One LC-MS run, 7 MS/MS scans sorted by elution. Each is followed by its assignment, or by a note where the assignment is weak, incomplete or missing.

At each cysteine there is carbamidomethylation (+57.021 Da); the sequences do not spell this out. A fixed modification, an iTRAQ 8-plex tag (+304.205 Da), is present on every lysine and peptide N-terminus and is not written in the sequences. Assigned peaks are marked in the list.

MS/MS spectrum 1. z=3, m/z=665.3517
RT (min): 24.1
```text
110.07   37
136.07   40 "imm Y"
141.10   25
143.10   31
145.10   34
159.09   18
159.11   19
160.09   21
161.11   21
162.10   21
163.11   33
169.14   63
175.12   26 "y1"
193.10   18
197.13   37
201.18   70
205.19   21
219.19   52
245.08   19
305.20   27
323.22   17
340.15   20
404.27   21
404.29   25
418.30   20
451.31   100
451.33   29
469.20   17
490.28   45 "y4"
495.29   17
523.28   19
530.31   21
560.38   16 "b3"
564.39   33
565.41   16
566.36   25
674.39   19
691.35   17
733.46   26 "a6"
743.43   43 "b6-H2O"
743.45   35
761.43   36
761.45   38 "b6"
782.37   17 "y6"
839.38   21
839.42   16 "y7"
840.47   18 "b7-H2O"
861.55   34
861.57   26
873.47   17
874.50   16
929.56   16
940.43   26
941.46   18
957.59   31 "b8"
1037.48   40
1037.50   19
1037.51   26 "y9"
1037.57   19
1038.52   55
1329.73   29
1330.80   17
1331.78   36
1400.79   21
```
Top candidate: VGVGGSPVPTGYEFAPR
Est. probability: 90%

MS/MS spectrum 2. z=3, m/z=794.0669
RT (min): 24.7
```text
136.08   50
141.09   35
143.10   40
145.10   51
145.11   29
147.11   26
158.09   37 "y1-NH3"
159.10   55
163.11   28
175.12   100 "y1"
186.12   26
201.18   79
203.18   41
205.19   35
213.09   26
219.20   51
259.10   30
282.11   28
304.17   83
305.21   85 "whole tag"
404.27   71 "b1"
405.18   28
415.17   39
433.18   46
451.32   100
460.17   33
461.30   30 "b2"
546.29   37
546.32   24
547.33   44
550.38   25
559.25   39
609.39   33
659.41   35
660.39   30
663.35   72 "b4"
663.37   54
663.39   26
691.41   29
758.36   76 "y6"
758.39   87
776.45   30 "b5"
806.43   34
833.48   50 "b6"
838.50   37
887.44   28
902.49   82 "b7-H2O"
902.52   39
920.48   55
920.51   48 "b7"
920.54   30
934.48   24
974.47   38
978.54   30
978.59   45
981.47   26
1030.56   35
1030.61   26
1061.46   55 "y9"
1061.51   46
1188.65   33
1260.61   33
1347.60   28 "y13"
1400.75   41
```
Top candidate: VGSDLGSISGAASSEPLEDER
Est. probability: 99%

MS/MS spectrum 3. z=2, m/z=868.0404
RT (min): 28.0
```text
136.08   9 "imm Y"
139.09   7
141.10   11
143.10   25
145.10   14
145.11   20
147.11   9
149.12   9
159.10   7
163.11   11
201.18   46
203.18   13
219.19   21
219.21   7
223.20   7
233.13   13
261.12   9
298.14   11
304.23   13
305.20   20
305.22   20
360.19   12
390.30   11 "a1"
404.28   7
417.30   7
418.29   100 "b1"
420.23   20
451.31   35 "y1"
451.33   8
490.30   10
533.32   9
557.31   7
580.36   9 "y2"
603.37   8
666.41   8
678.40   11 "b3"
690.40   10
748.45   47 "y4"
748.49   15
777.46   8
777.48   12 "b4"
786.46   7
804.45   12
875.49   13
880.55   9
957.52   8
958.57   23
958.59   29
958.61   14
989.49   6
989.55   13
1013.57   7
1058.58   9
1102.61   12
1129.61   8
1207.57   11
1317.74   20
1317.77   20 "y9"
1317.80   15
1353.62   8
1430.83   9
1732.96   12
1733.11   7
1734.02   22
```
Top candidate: LPYVPLPAEK
Est. probability: 99%
Another precursor seems to contribute: ANLSNANLEGALATGNTSFK/3 at m/z 867.82, with 603.37 = b3, 690.40 = b4, 786.46 = y4, 804.45 = b5, 875.49 = b6, 957.52 = y6, 1102.61 = b8, 1129.61 = y8

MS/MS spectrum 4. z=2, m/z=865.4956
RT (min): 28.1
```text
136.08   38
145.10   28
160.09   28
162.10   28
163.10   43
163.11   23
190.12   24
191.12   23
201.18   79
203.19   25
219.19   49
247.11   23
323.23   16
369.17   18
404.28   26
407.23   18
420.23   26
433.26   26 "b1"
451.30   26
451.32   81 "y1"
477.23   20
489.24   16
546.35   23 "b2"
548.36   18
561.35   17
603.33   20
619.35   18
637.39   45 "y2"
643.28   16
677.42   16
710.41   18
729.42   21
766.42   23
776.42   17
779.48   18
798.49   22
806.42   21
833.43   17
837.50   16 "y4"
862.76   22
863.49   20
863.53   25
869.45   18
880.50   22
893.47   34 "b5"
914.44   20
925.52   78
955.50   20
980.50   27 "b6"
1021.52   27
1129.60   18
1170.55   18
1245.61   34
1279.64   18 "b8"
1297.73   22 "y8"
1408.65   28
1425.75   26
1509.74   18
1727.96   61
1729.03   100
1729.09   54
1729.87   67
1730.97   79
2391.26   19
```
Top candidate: QLMTDSLWK
Est. probability: 99%

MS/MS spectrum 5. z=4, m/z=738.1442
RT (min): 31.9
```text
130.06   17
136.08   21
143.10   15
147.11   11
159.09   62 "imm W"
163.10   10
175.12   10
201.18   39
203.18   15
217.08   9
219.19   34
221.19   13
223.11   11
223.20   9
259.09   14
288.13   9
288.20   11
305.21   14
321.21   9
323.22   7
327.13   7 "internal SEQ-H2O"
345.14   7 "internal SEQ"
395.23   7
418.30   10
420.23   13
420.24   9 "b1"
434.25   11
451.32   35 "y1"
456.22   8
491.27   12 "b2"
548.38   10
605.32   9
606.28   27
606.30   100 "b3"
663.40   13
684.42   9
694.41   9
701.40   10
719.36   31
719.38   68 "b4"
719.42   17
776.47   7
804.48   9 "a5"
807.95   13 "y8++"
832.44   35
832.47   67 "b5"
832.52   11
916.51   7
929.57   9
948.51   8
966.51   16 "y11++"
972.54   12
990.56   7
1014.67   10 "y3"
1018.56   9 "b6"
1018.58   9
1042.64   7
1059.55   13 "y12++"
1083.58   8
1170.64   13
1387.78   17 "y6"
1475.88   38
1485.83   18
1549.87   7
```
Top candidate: DADIIWTSEQVDEEMKK
Est. probability: 99%

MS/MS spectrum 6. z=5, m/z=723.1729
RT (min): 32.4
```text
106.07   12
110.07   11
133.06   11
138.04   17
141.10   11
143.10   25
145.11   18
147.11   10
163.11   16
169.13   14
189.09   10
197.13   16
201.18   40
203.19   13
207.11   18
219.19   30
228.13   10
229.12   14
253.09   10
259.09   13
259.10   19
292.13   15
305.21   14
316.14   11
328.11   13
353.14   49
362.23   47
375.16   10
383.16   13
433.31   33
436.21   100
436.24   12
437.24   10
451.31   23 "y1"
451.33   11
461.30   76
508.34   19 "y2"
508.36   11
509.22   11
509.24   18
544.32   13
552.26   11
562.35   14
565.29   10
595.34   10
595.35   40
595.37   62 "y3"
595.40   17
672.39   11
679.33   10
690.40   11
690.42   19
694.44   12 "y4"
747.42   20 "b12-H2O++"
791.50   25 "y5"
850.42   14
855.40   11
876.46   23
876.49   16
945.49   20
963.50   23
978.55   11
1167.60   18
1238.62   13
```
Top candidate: LLNGSGLNLSTHLSNHSNGDGLDLSPVSGK
Est. probability: 60%

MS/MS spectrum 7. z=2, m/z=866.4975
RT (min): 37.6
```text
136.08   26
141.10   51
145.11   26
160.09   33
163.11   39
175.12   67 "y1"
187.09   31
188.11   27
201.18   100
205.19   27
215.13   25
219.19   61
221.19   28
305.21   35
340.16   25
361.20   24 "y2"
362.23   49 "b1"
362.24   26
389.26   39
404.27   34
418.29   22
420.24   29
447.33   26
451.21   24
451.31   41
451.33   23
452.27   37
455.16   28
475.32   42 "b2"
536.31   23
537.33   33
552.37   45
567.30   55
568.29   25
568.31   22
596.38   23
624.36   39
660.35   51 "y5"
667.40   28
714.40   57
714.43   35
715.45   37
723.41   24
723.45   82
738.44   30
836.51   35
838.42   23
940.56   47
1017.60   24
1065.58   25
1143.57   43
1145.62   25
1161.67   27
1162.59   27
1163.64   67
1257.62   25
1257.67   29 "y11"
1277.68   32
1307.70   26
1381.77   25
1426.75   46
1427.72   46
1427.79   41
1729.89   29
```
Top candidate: GILQAGVEGELWR
Est. probability: 90%

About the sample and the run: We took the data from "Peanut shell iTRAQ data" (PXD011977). Species: Arachis hypogaea. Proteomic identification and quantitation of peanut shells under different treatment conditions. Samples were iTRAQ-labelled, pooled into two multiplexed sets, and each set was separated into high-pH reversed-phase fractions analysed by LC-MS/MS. The sample: run type: fraction series; material: shell; extract: high-pH reversed-phase peptide fraction; itraq channels: mixed treatment conditions. Peptides were generated by digestion with trypsin. Instrument used: TripleTOF 5600.